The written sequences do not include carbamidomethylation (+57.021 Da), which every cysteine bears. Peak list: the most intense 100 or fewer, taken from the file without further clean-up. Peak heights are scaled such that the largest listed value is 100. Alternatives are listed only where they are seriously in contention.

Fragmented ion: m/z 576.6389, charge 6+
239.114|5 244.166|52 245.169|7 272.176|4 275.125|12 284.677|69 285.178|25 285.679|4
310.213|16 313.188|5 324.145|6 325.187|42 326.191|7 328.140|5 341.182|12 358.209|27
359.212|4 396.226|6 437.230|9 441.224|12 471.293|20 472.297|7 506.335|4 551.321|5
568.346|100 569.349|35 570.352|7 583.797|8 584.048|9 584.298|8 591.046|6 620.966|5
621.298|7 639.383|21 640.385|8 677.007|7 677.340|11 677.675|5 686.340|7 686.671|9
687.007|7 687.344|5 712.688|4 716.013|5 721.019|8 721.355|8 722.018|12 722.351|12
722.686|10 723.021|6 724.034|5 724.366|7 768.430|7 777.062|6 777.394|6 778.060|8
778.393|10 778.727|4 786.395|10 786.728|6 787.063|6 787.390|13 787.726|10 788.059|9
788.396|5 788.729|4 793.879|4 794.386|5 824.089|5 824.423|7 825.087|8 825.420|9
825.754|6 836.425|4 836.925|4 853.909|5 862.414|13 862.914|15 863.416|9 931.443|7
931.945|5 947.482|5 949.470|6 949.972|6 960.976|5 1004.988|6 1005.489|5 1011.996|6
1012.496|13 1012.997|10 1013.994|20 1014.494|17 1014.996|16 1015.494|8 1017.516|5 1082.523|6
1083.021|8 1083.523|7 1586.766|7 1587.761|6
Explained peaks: internal-HT at 239.114, y2 at 244.166, y2 iso1 at 245.169, internal-HH at 275.125, y5++ at 284.677, y5++ iso1 at 285.178, y5++ iso2 at 285.679, internal-PVL at 310.213, internal-PLN at 325.187, internal-PLN iso1 at 326.191, internal-W[Trp->Kynurenin]H at 328.140, y3-NH3 at 341.182, y3 at 358.209, y3 iso1 at 359.212, internal-APLN at 396.226, b3 at 441.224, y4 at 471.293, y4 iso1 at 472.297, y5-NH3 at 551.321, y5 at 568.346, y5 iso1 at 569.349, y5 iso2 at 570.352, y6 at 639.383, y6 iso1 at 640.385, b17+++ at 722.018, b17+++ iso1 at 722.351, b17+++ iso2 at 722.686, b17+++ iso3 at 723.021, y7 at 768.430, b19+++ at 787.390, b19+++ iso1 at 787.726, b19+++ iso2 at 788.059, b19+++ iso3 at 788.396, b20+++ at 825.087, b20+++ iso1 at 825.420, b20+++ iso2 at 825.754, b13++ at 836.425, b13++ iso1 at 836.925, b15++ at 949.470, b15++ iso1 at 949.972, b16-H2O++ at 1004.988, b16-H2O++ iso1 at 1005.489, b16++ at 1013.994, b16++ iso1 at 1014.494, b16++ iso2 at 1014.996, b16++ iso3 at 1015.494, b17++ at 1082.523, b17++ iso1 at 1083.021, b17++ iso2 at 1083.523
Best candidate: IW[Trp->Kynurenin]HHTFYNELRVAPEEHPVLLTEAPLNPK
Estimated confidence: 0.85
Molecular formula: C160H240N42O44; Precursor error: +1.8 ppm; Bonds covered: 13 of 28; Source protein: Beta actin (A4D0I0); Residues: 85-113; Neutral mass: 3453.790 Da; Stretches of unproven order: I1-H3, H4-A13, P14-E15, P18-V19, L21-T22, P28-K29

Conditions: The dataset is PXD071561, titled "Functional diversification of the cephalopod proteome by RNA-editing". The sample analysed here came from Doryteuthis pealeii. Proteins were subjected to digestion with trypsin. Fragmentation: HCD; instrument: Orbitrap Exploris 480.